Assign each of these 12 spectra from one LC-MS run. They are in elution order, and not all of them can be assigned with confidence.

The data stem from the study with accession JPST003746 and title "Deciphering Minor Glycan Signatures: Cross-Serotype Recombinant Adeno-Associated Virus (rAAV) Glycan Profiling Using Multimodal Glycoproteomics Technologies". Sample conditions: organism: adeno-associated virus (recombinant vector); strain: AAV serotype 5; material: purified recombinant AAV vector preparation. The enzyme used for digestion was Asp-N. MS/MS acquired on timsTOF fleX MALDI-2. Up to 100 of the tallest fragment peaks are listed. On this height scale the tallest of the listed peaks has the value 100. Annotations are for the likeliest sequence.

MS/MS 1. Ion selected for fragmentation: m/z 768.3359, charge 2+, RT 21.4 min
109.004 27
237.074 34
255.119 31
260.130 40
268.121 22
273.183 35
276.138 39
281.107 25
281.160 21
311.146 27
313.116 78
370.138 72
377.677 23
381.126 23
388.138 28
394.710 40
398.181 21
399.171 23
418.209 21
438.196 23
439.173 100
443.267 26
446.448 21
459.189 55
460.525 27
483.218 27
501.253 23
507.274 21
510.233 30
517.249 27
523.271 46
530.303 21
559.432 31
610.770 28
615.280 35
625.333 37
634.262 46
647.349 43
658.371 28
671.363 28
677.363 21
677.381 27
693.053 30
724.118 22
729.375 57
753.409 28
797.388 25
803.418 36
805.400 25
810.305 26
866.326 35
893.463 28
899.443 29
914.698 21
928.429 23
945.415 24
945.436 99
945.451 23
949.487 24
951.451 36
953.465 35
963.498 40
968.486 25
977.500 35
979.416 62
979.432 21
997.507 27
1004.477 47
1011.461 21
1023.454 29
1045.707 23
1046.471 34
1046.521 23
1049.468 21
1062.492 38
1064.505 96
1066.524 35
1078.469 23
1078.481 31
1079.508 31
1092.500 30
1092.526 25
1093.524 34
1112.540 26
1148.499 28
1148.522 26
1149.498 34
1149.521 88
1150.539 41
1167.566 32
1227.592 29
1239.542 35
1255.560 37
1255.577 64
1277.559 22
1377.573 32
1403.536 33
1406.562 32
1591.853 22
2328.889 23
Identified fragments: no assignments
Leading candidate: unassigned

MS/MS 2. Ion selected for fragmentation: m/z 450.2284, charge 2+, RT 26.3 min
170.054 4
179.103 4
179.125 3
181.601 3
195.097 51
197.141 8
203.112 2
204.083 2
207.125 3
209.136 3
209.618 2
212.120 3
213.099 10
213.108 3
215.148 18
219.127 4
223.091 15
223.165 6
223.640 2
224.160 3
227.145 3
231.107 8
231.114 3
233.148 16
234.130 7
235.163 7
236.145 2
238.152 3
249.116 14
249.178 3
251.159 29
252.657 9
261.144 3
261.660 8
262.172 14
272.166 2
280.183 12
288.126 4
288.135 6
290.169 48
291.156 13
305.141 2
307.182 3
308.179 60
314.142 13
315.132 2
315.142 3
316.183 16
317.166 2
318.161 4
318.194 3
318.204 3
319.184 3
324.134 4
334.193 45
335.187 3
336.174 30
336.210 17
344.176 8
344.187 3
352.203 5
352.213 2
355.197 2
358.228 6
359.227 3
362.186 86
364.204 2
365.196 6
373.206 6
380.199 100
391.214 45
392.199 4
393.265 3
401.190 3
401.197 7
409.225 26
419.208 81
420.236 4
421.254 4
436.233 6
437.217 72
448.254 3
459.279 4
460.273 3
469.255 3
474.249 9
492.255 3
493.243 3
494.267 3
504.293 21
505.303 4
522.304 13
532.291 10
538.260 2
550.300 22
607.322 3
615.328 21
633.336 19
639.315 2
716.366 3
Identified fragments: no assignments
Leading candidate: none found

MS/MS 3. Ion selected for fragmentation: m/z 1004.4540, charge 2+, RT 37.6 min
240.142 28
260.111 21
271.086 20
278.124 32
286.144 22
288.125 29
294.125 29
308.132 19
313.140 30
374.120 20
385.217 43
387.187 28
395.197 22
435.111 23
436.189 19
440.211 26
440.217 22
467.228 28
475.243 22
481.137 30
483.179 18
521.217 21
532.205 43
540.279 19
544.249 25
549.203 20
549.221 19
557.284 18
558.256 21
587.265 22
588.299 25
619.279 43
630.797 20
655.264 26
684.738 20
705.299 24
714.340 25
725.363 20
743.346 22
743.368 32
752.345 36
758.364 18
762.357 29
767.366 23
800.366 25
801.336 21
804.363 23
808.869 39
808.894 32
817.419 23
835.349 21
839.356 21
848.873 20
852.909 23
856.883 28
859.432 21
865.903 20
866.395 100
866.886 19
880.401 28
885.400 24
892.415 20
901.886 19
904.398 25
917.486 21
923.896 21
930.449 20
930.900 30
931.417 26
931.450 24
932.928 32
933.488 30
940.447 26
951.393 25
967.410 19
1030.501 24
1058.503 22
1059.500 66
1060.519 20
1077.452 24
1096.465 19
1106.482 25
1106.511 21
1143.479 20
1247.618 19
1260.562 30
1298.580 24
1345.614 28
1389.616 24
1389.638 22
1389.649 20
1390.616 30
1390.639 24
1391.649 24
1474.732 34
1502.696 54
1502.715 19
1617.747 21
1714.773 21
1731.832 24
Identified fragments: 619.28 is y5 | 835.35 is y7 +SE | 1077.45 is y9 +QN | 286.14 is b3 +DGL | 387.19 is b4 +T | 587.27 is b6 +AE | 743.37 is b7 +R | 931.45 is b9 +TS | 1059.50 is b10 +Q | 1260.56 is b12 +NS | 630.80 is b12^2 | 1389.62 is b13 +E | 1502.72 is b14 +L | 808.87 is b15^2 +N | 865.90 is b16^2 +N | 931.42 is b17^2 +M | 440.21 is b5-18 | 725.36 is b7-18 | 743.35 is b14-17^2 | 800.37 is b15-17^2 | 856.88 is b16-18^2 | 1390.62 is b13 isotope
Leading candidate: DGLTAERTSQNSELNNMQ (confidence 0.99)
Mods: none
Elemental formula: C78H130N26O34S
Order taken from the database: D1-L3, A5-E6, T8-S9

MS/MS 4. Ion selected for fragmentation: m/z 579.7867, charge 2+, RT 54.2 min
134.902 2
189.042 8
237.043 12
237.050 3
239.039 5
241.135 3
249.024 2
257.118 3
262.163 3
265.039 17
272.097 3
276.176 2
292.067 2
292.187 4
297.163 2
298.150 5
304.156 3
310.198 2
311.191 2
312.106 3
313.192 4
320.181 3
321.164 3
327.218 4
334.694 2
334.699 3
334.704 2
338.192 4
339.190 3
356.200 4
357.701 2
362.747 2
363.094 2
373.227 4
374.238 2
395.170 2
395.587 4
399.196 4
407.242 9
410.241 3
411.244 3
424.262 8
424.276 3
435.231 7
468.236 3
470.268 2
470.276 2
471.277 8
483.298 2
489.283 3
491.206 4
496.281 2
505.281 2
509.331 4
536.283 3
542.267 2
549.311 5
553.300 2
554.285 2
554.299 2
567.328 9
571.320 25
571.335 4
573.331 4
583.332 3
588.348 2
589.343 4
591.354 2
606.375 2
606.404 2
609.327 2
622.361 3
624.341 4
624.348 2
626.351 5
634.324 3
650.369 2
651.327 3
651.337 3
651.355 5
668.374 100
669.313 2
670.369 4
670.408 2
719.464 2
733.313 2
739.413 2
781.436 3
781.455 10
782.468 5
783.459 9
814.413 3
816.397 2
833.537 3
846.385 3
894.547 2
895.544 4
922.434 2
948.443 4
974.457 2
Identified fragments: 373.23 is y3 +RPT | 571.32 is y5 +PT | 668.37 is y6 +P | 334.69 is y6^2 | 781.46 is y7 +L | 894.55 is y8 +I | 491.21 is b4 | 356.20 is y3-17 | 553.30 is y5-18 | 554.30 is y5-17 | 650.37 is y6-18 | 651.36 is y6-17
Leading candidate: DC[+45.9877]ILPPTRPT (confidence 0.90)

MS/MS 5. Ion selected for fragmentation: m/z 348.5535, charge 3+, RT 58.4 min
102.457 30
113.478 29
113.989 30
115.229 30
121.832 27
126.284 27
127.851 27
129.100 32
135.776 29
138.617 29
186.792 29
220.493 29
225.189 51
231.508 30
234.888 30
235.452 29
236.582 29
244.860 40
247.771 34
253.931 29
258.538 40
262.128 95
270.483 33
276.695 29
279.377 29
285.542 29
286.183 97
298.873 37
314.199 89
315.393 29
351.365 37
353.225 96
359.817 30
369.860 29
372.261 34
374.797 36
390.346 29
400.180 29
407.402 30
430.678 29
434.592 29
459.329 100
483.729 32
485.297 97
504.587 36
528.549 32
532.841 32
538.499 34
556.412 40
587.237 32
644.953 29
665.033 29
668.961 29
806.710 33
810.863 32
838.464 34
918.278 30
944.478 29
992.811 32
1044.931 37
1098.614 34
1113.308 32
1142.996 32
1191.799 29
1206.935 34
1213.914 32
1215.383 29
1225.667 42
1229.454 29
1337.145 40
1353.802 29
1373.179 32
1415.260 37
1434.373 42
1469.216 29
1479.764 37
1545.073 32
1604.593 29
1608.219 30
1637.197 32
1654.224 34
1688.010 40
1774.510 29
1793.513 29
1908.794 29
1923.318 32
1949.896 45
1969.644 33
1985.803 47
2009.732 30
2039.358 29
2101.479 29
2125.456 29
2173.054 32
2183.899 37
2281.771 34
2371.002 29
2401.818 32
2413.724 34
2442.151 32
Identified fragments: no assignments
Leading candidate: unidentified

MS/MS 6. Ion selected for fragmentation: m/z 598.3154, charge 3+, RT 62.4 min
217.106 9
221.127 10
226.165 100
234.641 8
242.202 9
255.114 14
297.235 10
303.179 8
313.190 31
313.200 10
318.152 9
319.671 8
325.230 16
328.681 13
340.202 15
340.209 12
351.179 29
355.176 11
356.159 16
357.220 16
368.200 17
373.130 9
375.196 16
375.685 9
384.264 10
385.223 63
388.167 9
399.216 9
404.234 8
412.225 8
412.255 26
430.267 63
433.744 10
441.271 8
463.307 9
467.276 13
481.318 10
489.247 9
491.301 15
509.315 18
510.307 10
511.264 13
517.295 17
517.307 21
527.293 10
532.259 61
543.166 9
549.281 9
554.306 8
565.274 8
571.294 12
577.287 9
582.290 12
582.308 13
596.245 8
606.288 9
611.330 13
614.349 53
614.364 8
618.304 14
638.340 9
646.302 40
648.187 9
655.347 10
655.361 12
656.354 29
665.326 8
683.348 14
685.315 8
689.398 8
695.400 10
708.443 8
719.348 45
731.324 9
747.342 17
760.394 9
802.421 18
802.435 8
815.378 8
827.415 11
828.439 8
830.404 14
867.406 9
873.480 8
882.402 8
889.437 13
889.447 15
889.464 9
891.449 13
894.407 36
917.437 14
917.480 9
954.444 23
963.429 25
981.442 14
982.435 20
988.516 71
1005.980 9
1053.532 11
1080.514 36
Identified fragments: 430.27 is y4 | 517.30 is y5 +S | 614.35 is y6 +P | 357.22 is y7^2 +V | 385.22 is b3 +DRI | 532.26 is b4 +M[Oxidation] | 646.30 is b5 +N | 747.34 is b6 +T | 894.41 is b7 +F | 981.44 is b8 +S | 1080.51 is b9 +V | 412.26 is y4-18 | 695.40 is y7-18 | 368.20 is b3-17 | 683.35 is b6-64 | 963.43 is b8-18 | 618.30 is a5 | 719.35 is a6
Leading candidate: DRIM[Oxidation]NTFSVVPSPKVS (confidence 0.99)
Mods: oxidation on M4
Elemental formula: C78H129N21O25S
Order taken from the database: D1-I3, P13-S16

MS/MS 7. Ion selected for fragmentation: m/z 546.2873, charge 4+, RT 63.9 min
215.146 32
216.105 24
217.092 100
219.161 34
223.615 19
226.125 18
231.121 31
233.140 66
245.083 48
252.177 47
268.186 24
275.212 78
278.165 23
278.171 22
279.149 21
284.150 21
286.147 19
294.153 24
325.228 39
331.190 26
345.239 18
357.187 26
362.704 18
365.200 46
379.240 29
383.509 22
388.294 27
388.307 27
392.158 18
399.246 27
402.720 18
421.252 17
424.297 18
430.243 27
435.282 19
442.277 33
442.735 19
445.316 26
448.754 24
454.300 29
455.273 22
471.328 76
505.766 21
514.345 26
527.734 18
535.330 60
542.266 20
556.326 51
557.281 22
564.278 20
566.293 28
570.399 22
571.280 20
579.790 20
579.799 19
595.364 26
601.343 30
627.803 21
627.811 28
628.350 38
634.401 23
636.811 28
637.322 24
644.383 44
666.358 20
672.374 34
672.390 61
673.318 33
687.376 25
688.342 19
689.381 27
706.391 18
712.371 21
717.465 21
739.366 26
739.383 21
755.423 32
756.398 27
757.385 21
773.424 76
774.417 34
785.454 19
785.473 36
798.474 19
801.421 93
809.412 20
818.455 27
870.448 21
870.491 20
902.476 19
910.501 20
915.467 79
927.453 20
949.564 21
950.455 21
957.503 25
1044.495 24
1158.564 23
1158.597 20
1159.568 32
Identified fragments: 275.21 is y2 +KK | 388.29 is y3 +L | 535.33 is y4 +M[Oxidation] | 634.40 is y5 +V | 910.50 is y7 +EF | 756.40 is b6 | 1158.56 is b10 | 579.79 is b10^2 | 636.81 is b11^2 +N | 471.33 is y4-64 | 570.40 is y5-64 | 717.47 is y6-64 | 739.37 is b6-17 | 571.28 is b10-17^2 | 627.81 is b11-18^2 | 1159.57 is b10 isotope
Leading candidate: DEINKRTTAENEFVM[Oxidation]LKK (confidence 0.90)
Mods: oxidation on M15
Elemental formula: C93H156N26O32S
Order taken from the database: D1-R6, T7-E10, E12-F13

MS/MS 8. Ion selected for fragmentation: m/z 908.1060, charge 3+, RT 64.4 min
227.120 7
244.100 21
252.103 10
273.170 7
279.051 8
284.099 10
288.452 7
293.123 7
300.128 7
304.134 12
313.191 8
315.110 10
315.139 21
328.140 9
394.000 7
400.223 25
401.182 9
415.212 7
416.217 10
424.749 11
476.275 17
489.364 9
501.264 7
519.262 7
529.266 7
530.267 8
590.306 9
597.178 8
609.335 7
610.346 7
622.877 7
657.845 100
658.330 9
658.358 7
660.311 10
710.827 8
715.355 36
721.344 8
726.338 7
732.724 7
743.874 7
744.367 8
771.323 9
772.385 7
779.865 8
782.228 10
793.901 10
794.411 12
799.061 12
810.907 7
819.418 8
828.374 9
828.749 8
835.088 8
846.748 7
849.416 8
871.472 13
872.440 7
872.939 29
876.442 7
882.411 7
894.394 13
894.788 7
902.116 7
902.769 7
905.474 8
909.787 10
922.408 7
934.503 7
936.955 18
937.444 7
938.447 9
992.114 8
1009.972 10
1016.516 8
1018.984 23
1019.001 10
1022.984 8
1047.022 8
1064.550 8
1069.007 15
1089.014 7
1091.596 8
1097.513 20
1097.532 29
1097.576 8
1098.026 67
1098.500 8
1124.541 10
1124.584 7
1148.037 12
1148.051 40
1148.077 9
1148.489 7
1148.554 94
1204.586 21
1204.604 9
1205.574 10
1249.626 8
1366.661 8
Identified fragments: no assignments
Leading candidate: unknown

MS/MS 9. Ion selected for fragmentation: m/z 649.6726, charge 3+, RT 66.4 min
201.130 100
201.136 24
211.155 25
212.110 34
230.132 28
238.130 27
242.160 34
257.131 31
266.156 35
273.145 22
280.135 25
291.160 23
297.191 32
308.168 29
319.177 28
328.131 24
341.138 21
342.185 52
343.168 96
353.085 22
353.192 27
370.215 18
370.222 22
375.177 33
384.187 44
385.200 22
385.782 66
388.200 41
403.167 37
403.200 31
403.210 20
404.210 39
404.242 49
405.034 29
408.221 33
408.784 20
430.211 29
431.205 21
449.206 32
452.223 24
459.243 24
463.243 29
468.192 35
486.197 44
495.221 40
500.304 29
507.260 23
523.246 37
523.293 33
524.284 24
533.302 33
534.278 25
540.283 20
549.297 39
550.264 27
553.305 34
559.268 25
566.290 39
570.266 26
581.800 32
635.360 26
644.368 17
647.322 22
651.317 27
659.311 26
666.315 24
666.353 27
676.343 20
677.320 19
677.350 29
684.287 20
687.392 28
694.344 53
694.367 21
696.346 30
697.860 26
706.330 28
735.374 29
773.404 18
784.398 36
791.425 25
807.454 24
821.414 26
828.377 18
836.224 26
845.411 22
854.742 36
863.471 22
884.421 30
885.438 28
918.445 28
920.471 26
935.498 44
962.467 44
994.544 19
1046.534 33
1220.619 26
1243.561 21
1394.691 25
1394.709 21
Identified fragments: no assignments
Leading candidate: no confident match

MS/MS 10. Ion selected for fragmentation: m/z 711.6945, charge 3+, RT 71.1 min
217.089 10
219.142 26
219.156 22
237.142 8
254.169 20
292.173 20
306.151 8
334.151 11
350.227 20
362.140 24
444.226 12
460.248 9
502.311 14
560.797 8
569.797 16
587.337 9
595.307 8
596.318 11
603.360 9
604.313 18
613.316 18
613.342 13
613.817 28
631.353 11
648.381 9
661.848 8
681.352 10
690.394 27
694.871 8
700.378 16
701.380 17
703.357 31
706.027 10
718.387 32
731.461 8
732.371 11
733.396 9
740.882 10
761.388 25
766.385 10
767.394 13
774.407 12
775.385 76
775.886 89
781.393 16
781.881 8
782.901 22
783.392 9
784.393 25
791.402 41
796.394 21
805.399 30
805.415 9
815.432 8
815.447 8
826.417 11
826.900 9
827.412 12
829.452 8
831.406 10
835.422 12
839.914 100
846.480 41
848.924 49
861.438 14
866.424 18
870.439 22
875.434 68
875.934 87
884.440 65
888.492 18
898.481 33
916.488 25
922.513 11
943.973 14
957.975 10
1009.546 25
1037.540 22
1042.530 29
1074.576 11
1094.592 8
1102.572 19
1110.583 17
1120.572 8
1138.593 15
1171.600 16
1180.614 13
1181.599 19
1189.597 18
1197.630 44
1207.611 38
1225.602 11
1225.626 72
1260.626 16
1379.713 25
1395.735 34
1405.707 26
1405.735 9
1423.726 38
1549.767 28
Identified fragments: 761.39 is b6 | 1037.54 is b8 +IY | 1138.59 is b9 +T | 569.80 is b9^2 | 1225.63 is b10 +S | 613.32 is b10^2 | 661.85 is b11^2 +P | 1423.73 is b12 +T | 805.40 is b13^2 +W | 848.92 is b14^2 +S | 884.44 is b15^2 +A | 957.98 is b16^2 +F | 362.14 is b3-18 | 1120.57 is b9-18 | 560.80 is b9-18^2 | 1207.61 is b10-18 | 604.31 is b10-18^2 | 1405.71 is b12-18 | 703.36 is b12-18^2 | 796.39 is b13-18^2 | 839.91 is b14-18^2 | 875.43 is b15-18^2 | 875.93 is b15-17^2 | 733.40 is a6 | 1009.55 is a8 | 1197.63 is a10 | 1395.74 is a12 | 706.03 is parent-17^3 | 631.35 is internal PRIYT | 718.39 is internal PRIYTS
Leading candidate: DTYKPRIYTSPTWSAFVT (confidence 0.99)
Mods: none
Elemental formula: C100H145N23O29
Order taken from the database: D1-R6, I7-Y8, V17-T18

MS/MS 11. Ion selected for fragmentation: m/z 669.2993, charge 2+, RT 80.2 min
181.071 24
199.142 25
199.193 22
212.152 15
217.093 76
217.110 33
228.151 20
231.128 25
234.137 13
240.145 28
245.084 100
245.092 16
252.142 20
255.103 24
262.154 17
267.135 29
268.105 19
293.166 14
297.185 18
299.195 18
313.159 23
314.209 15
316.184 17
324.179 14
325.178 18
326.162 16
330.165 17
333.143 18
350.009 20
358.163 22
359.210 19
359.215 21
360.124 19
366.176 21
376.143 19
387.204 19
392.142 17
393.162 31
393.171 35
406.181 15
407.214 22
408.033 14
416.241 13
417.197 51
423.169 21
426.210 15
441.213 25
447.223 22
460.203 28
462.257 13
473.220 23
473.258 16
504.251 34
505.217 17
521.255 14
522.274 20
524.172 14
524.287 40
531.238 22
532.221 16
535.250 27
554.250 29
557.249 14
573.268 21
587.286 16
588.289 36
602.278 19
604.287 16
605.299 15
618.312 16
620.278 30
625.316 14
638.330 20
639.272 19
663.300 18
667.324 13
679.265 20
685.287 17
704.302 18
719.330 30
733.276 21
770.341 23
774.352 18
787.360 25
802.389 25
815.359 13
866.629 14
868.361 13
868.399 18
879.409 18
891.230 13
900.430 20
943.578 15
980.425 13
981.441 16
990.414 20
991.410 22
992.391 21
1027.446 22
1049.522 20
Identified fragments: 313.16 is y2 +FF | 588.29 is y4 +KM[Oxidation] | 719.33 is y5 +M | 358.16 is b3 +DEI | 524.29 is y4-64 | 330.17 is a3
Leading candidate: DEINFMKM[Oxidation]FF (confidence 0.80); alternatively DEINFM[Oxidation]KMFF (confidence 0.10)
Same sequence; the site is what is uncertain.

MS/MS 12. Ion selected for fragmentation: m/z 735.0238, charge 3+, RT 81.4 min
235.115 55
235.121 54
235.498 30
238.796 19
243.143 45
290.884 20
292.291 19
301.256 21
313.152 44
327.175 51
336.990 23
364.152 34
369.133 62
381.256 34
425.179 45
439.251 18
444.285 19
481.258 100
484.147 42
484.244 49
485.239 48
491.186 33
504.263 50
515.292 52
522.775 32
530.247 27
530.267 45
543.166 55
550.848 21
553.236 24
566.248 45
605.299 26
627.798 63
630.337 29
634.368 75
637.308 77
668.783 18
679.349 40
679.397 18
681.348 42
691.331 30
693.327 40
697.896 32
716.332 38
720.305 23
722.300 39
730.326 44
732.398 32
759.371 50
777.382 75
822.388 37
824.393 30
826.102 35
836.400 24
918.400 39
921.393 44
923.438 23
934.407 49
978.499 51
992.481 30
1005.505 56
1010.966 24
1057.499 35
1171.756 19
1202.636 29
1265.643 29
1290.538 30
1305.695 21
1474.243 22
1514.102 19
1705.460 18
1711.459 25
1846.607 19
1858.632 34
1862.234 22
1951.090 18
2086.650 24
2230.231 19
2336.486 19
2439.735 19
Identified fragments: no assignments
Leading candidate: unassigned